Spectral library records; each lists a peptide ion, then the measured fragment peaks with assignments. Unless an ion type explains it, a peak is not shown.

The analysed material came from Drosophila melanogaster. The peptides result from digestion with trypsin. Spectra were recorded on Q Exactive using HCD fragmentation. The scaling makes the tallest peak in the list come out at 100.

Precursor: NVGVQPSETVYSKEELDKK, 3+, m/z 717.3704
101.0713 24 immonium Q
102.0553 2 immonium E
129.1023 39 y1-H2O
130.0863 4 y1-NH3
136.0756 5 immonium Y
147.1128 10 y1
157.0972 14 int(VG)
167.0808 3 int(PS-H2O)
173.1279 2 int(TV-CO)
185.0918 4 int(PS)
186.1236 100 a2
197.0916 5 b2-NH3
201.1231 2 int(TV)
214.1184 49 b2
216.1351 2 int(SK)
217.0817 3 int(SE)
226.1185 4 int(QP)
228.1342 4 int(VQ)
240.1340 2 int(KE-H2O)
244.1291 3 int(DK)
254.1128 4 b3-NH3
257.1970 3 y2-H2O
258.1447 3 int(KE)
271.1398 24 b3
275.2075 20 y2
285.1555 9 int(GVQ)
296.1234 7 int(PSE-H2O)
300.1187 3 int(SET-H2O)
314.1343 5 int(PSE)
318.1287 3 int(SET)
342.2126 5 a4
370.2084 5 b4
390.2340 3 y3
415.1816 5 int(PSET)
503.3199 4 y4
514.2504 3 int(PSETV)
632.3656 3 y5
670.3581 3 y11^2
734.8746 2 y12^2
743.3956 2 y6-H2O
761.4051 5 y6
778.3978 3 y13^2
817.9149 6 y14-H2O^2
826.9218 33 y14^2
881.9459 13 y15-H2O^2
882.4427 23 y15-NH3^2
889.4999 3 y7
960.4850 2 y17-NH3^2
968.9973 7 y17^2
993.4914 3 b10-H2O
1121.5785 2 y9-H2O
1139.5940 14 y9
1238.6573 4 y10
1339.7090 5 y11
1555.7854 3 y13
1652.8369 11 y14
Match confidence: very high

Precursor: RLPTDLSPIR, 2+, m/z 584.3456
112.0870 16 immonium R-NH3
157.1081 21 y1-H2O
158.0919 14 y1-NH3
175.1185 100 y1
253.1651 10 b2-NH3
270.1913 11 b2
288.2023 9 y2
368.2290 23 y3-NH3
472.2880 11 y4
566.2884 19 b5-NH3
575.3470 11 precursor-H2O^2
575.8347 35 precursor-NH3^2
783.4360 22 b7
898.4974 29 y8
965.5785 17 a9
993.5660 10 b9
1011.5776 19 y9
Match confidence: very high

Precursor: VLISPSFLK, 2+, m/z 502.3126
120.0806 73 immonium F
129.1020 35 y1-H2O
130.0860 11 y1-NH3
147.1124 17 y1
185.1642 100 a2
213.1591 45 b2
254.1125 5 int(SPS-H2O)
260.1962 11 y2
272.1241 3 int(SPS)
314.1485 11 int(PSF-H2O)
332.1591 15 int(PSF)
407.2627 11 y3
419.1908 6 int(SPSF)
445.2458 8 int(PSFL)
591.3478 43 y5
660.3708 5 y6-H2O
678.3799 45 y6
791.4641 45 y7
904.5468 7 y8
Match confidence: very high

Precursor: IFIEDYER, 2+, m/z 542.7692
102.0552 3 immonium E
112.0869 3 immonium R-NH3
120.0807 90 immonium F
136.0754 26 immonium Y
157.1082 1 y1-H2O
158.0923 5 y1-NH3
175.1185 34 y1
215.1380 6 int(IE-CO)
233.1642 96 a2
243.1333 4 int(IE)
245.0763 3 int(ED)
251.1016 2 int(DY-CO)
261.1591 36 b2
265.1176 3 int(YE-CO)
279.0955 1 int(DY)
287.1336 6 y2-NH3
293.1114 4 int(YE)
304.1621 2 y2
358.1601 6 int(IED)
408.1391 3 int(EDY)
450.1983 3 y3-NH3
467.2236 43 y3
505.2287 2 int(FIED)
565.2261 1 y4-NH3
582.2502 27 y4
693.2776 6 y5-H2O
711.2925 58 y5
807.3499 2 y6-NH3
824.3761 100 y6
971.4444 35 y7
Match confidence: very high

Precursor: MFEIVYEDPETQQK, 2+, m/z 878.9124
101.0713 8 immonium Q
102.0551 10 immonium E
104.0529 13 immonium M
120.0806 26 immonium F
129.1020 21 y1-H2O
130.0862 7 y1-NH3
136.0754 30 immonium Y
147.1124 13 y1
185.1646 5 int(IV-CO)
199.1070 4 int(PE-CO)
213.1589 5 int(IV)
215.1385 34 int(EI-CO)
227.1017 7 int(PE)
230.1130 5 int(TQ)
243.1328 13 int(EI)
249.1230 4 int(FE-CO)
251.1206 77 a2
257.1609 5 y2-H2O
258.1440 9 y2-NH3
275.1713 6 y2
277.1173 28 int(FE)
279.1155 63 b2
310.1377 4 int(PET-H2O)
328.1492 4 int(PET)
342.1295 4 int(EDP)
342.2014 5 int(EIV)
358.1689 4 int(TQQ)
385.2175 9 y3-H2O
386.2033 10 y3-NH3
390.2021 15 int(FEI)
403.2283 7 y3
408.1575 100 b3
414.1984 4 y7-H2O^2
456.2088 7 int(PETQ)
487.2474 4 y4-NH3
493.2482 12 a4
504.2765 26 y4
521.2411 19 b4
584.2628 8 int(PETQQ)
712.3671 7 y6-H2O
713.3509 8 y6-NH3
730.3710 90 y6
845.3992 18 y7
974.4405 13 y8
1137.5039 39 y9
1236.5698 21 y10
1349.6556 5 y11
Match confidence: very high

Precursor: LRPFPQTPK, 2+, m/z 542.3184
101.0713 22 immonium Q
101.1077 7 immonium K
112.0874 8 immonium R-NH3
120.0810 55 immonium F
129.1024 100 y1-H2O
130.0862 29 y1-NH3
147.1128 58 y1
226.1544 18 y2-H2O
228.1342 11 y4-H2O^2
244.1655 80 y2
253.1657 38 b2-NH3
270.1930 16 b2
327.1649 7 int(PQT)
345.2137 8 y3
514.3165 19 b4
533.3196 9 precursor-H2O^2
552.3151 10 y5-H2O
570.3234 11 y5
711.4352 9 a6
739.4257 23 b6
812.4780 32 a7
814.4550 14 y7
822.4616 8 b7-H2O
840.4743 27 b7
Match confidence: very high